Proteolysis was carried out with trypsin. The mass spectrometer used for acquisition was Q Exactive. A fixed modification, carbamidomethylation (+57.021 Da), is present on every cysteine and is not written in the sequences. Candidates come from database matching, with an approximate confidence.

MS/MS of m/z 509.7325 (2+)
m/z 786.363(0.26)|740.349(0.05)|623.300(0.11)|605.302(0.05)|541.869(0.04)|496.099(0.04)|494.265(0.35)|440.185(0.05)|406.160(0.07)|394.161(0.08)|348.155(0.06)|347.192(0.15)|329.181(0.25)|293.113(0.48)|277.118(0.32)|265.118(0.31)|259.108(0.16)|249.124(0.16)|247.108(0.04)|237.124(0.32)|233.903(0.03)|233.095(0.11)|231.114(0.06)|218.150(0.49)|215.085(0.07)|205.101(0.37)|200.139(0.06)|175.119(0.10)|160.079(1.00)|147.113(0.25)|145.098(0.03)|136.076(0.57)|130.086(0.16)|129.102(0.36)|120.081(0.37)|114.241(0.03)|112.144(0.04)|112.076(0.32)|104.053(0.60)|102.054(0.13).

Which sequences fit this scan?
1) MTYEFEAK [99%]

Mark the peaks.
147.113: y1, 218.150: y2, 347.192: y3, 494.265: y4, 623.300: y5, 786.363: y6, 233.095: b2, 129.102: y1-H2O, 130.086: y1-NH3, 200.139: y2-H2O, 329.181: y3-H2O, 605.302: y5-H2O, 215.085: b2-H2O, 205.101: a2, 237.124: internal TY-CO, 247.108: internal TY-H2O, 249.124: internal EF-CO, 259.108: internal EF-H2O, 265.118: internal TY, 277.118: internal EF, 293.113: internal YE, 348.155: internal FEA, 394.161: internal TYE, 406.160: internal EFE, 102.054: Imm-E, 104.053: Imm-M, 120.081: Imm-F, 136.076: Imm-Y

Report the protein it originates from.
RNA-binding protein KhpB (khpB, S6A2C2, Treponema pedis), residues 1 to 8.

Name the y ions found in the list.
y1, y2, y3, y4, y5 and y6.

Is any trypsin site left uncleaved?
No site was missed.

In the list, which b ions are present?
b2.